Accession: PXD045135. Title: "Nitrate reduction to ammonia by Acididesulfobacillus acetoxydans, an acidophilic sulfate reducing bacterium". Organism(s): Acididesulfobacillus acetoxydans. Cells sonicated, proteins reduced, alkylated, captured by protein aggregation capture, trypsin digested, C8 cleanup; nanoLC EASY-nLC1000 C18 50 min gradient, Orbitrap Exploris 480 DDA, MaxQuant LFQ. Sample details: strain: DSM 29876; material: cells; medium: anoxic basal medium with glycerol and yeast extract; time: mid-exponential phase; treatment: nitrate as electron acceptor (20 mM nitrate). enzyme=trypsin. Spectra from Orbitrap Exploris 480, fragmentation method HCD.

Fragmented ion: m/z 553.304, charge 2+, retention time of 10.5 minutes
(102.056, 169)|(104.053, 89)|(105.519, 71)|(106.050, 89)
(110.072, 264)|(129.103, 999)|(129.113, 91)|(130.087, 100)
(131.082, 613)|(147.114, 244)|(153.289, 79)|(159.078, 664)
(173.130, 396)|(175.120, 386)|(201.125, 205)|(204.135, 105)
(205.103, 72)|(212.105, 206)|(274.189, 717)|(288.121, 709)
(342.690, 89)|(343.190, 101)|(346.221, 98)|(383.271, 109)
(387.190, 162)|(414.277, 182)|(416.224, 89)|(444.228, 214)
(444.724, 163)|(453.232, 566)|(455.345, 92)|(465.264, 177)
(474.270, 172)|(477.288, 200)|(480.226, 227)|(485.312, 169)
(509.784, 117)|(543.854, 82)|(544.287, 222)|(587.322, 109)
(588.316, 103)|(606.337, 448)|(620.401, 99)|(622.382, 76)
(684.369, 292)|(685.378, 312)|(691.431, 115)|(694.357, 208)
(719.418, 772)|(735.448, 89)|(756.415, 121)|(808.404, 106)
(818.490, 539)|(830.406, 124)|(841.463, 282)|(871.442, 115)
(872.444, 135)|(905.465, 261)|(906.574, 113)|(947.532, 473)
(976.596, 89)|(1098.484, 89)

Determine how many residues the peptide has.
10 amino acid residues.

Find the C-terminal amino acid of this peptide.
K (lysine).

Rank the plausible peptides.
  SAEVIEAMKK [99%]

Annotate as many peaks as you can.
imm. E (102.056); imm. M (104.053); y_1-H2O (129.103); y_1-NH3 (130.087); a_2 (131.082); y_1 (147.114); b_2 (159.078); b_3 (288.121); b_4 (387.190); y_8-H2O(2+) (465.264); y_8(2+) (474.270); y_4 (477.288); y_9(2+) (509.784); y_5-H2O (588.316); y_5 (606.337); y_6 (719.418); y_7 (818.490); y_8 (947.532)

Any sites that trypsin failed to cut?
Yes; the enzyme missed 1, after K9.

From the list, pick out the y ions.
y1, y4, y5, y6, y7, y8 and y9.

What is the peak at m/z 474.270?
At m/z 474.270 the ion is y_8(2+), which denotes the last 8 residues (EVIEAMKK), charge 2+.

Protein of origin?
Fumarate hydratase (DEACI_0124, A0A8S0W1L4), residues 108 to 117.